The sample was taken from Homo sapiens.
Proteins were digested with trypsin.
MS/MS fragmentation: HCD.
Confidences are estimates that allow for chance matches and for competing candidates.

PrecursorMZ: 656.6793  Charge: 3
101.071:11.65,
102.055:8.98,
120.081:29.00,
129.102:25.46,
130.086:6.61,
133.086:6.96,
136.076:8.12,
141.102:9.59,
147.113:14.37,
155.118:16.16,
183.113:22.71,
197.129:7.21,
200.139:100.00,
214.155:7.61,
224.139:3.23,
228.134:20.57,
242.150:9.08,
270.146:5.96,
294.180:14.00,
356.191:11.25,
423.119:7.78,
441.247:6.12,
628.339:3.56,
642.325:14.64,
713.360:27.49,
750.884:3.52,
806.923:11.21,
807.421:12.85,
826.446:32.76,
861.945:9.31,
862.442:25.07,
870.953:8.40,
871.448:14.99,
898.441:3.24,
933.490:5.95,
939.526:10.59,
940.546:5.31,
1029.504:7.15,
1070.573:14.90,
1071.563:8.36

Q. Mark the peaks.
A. 147.113: y1, 294.180: y2, 441.247: y3, 642.325: y5, 826.446: y7, 939.526: y8, 1070.573: y9, 806.923: y14^2, 870.953: y15^2, 228.134: b2, 356.191: b3, 1029.504: b9, 628.339: b11^2, 129.102: y1-H2O, 130.086: y1-NH3, 861.945: y15-H2O^2, 862.442: y15-NH3^2, 200.139: a2, 214.155: IQ-CO internal, 242.150: IQ internal, 101.071: imm. Q, 102.055: imm. E, 120.081: imm. F, 807.421: y14^2 13C, 871.448: y15^2 13C

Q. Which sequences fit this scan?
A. NIQLEDGKMILASNFFK
Certainty: confident